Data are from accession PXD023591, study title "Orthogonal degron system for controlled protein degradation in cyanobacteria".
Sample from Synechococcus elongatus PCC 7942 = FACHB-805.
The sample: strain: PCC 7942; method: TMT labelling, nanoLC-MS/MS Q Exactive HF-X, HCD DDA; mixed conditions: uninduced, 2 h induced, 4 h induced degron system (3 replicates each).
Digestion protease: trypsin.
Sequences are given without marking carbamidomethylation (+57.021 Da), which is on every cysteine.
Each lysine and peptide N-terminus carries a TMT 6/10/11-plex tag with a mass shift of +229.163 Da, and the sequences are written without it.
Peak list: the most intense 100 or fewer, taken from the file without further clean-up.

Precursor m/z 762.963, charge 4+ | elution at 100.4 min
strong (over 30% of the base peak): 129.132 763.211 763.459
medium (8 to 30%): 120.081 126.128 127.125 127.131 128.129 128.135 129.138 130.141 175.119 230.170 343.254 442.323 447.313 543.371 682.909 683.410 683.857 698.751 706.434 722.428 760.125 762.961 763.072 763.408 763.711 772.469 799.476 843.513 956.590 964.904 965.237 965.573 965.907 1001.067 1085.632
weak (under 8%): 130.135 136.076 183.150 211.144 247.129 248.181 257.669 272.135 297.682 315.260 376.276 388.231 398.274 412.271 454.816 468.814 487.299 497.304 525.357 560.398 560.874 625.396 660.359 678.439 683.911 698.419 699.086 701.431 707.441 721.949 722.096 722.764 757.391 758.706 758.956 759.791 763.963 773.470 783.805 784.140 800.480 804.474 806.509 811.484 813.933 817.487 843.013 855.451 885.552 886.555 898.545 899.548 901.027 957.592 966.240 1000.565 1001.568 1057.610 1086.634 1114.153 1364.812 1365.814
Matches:
1. AGRPLVIIAEDIEKEALATLVVNR (0.99)
Modified residues: only the fixed ones
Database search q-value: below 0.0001
Observed mass: 3047.823 Da
Peak identities:
126.13 → tag reporter
127.13 → tag reporter
127.13 → tag reporter
128.13 → tag reporter
128.14 → tag reporter
129.13 → tag reporter
129.14 → tag reporter
130.14 → tag reporter
130.14 → tag reporter
175.12 → y1
230.17 → intact tag
257.67 → b3(2+)
272.14 → y2-NH3
297.68 → b4-NH3(2+)
388.23 → y3
412.27 → b6(2+)
468.81 → b7(2+)
487.30 → y4
497.30 → b3-NH3
525.36 → b8(2+)
560.87 → b9(2+)
625.40 → b10(2+)
682.91 → b11(2+)
683.41 → b11(2+) isotope
683.91 → b11(2+) 2nd isotope
698.42 → b15(3+)
698.75 → b15(3+) isotope
699.09 → b15(3+) 2nd isotope
701.43 → y6
721.95 → y11(2+)
722.10 → b16(3+)
722.43 → b16(3+) isotope
722.76 → b16(3+) 2nd isotope
758.71 → p-NH3(4+)
758.96 → p-NH3(4+) isotope
759.79 → b17(3+)
760.13 → b17(3+) isotope
762.96 → p(4+)
772.47 → y7
773.47 → y7 isotope
806.51 → b6-NH3
843.01 → y13(2+)
843.51 → y13(2+) isotope
885.55 → y8
886.56 → y8 isotope
956.59 → y9
957.59 → y9 isotope
1000.57 → y16(2+)
1001.07 → y16(2+) isotope
1001.57 → y16(2+) 2nd isotope
1085.63 → y10
1086.63 → y10 isotope
1364.81 → b11
1365.81 → b11 isotope